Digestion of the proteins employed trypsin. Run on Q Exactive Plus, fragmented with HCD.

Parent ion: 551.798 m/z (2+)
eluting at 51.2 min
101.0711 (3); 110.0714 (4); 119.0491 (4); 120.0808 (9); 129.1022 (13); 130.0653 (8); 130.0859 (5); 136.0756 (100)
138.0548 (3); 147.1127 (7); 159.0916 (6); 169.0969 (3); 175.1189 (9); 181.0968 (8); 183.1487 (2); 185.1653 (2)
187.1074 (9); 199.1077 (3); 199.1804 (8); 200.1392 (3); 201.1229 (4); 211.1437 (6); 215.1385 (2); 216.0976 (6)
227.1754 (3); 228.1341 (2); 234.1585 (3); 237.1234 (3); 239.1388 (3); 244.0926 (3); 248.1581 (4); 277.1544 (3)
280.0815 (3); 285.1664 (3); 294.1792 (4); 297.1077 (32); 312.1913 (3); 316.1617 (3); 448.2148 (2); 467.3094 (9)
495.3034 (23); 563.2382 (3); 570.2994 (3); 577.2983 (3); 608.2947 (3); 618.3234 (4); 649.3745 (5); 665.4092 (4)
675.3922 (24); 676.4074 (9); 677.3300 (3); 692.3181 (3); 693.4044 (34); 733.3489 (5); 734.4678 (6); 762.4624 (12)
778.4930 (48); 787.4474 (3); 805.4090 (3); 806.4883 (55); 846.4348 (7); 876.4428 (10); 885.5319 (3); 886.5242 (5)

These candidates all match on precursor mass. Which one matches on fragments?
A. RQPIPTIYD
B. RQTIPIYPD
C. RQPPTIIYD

Best fit: A

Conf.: 98%
Matched peaks: 101.0711: imm. Q, 136.0756: imm. Y, 181.0968: internal-PT-H2O, 183.1487: internal-PI-CO, 199.1077: internal-PT, 211.1437: internal-PI, 215.1385: internal-TI, 248.1581: b4++, 277.1544: internal-IY, 285.1664: b2, 294.1792: internal-IPT-H2O, 297.1077: y2, 312.1913: internal-IPT, 467.3094: a4, 495.3034: b4, 608.2947: y5, 665.4092: a6, 675.3922: b6-H2O, 693.4044: b6, 778.4930: a7, 806.4883: b7